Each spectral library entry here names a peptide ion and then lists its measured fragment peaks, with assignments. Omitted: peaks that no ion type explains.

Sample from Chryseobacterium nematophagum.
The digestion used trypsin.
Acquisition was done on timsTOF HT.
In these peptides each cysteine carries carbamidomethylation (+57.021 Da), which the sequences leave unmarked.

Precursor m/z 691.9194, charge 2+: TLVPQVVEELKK
187.14 | 2 = a2
275.20 | 1 = y2
314.21 | 2 = b3
325.19 | 2 = internal VPQ
372.17 | 1 = internal EEL
424.26 | 4 = internal VPQV
457.23 | 2 = internal VVEE
517.34 | 3 = y4
526.80 | 2 = y9-17^2+
535.31 | 2 = y9^2+
576.34 | 1 = y10-17^2+
584.85 | 8 = y10^2+
646.37 | 3 = y5
682.34 | 7 = internal PQVVEE
745.45 | 12 = y6
844.51 | 12 = y7
954.55 | 4 = y8-18
972.58 | 7 = y8
995.54 | 1 = b9
1051.62 | 1 = y9-18
1069.63 | 100 = y9
1168.70 | 5 = y10
Est. probability: 99%